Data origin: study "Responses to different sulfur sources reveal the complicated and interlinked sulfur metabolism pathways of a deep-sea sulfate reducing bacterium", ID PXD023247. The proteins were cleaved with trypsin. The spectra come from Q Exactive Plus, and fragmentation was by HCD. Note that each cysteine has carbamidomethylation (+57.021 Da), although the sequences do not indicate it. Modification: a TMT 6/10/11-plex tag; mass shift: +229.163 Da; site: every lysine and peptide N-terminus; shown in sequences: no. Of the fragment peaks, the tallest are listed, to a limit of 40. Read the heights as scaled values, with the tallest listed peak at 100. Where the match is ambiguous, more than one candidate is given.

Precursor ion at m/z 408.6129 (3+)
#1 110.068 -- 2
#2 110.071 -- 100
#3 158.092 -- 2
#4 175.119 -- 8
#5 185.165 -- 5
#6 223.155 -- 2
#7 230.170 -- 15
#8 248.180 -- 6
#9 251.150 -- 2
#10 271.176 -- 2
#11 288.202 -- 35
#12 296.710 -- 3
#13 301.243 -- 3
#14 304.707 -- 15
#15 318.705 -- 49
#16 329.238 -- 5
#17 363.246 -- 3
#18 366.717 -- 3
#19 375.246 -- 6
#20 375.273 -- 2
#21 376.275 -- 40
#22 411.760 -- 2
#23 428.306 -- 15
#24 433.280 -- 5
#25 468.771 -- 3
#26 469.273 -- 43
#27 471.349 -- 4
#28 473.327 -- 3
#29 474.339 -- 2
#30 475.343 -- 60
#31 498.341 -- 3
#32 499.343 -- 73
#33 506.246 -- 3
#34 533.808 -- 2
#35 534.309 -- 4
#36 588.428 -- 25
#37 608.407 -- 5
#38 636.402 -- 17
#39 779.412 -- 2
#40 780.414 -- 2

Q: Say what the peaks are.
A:
Imm-H	110.07
int HL-CO	223.16
tag ion	230.17
int HL	251.15
a1	301.24
b4(2+)	318.71
b1	329.24
y4(2+)	363.25
b5(2+)	375.25
y1	376.28
b2	428.31
a3	471.35
y2	475.34
b3	499.34
y3	588.43
a4	608.41
b4	636.40

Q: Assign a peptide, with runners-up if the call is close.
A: VVAHLVK
Chance of being right: 99%